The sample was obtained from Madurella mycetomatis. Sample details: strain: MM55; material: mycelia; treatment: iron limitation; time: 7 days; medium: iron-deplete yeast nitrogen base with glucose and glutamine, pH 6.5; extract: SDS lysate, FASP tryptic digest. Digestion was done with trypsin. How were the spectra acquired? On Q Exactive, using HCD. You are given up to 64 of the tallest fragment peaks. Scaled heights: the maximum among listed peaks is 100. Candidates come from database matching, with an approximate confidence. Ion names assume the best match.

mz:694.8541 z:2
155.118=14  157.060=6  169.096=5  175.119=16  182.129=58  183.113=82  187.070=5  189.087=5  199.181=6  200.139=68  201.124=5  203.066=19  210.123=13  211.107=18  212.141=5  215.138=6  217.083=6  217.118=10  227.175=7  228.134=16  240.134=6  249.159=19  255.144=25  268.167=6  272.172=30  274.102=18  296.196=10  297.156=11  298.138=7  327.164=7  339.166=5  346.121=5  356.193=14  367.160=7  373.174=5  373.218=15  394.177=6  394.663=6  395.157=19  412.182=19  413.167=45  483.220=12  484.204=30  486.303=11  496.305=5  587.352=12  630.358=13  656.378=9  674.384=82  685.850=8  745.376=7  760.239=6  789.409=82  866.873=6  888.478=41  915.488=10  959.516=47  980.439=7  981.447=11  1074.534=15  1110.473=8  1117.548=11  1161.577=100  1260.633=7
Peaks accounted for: y1 +R at 175.119; y2 +P at 272.172; y3 +T at 373.218; y4 +I at 486.303; y5 +T at 587.352; y6 +S at 674.384; y7 +D at 789.409; y8 +V at 888.478; y9 +A at 959.516; y10 +D at 1074.534; y11 +S at 1161.577; y12 +V at 1260.633; b2 +QV at 228.134; b11 at 1117.548; y2-NH3 at 255.144; y3-NH3 at 356.193; y6-H2O at 656.378; b2-H2O at 210.123; b2-NH3 at 211.107; b3-H2O at 297.156; b3-NH3 at 298.138; b4-H2O at 412.182; b4-NH3 at 413.167; b5-H2O at 483.220; b5-NH3 at 484.204; a2 at 200.139; precursor-H2O^2 at 685.850; internal DA at 187.070; internal ST at 189.087; internal SD at 203.066; internal TI at 215.138; internal SDA at 274.102; internal VSDA at 373.174
Interpretation: QVSDAVDSTITPR, probability 99%
Modified residues: none; Chemical formula: C57H97N17O23; Theoretical neutral mass: 1387.6943 Da; Source protein: Eukaryotic translation initiation factor 3 subunit C (NIP1, A0A175VTS1); Protein positions: 459-471; Observed mass: 1387.694 Da; Residues the ladder does not order: none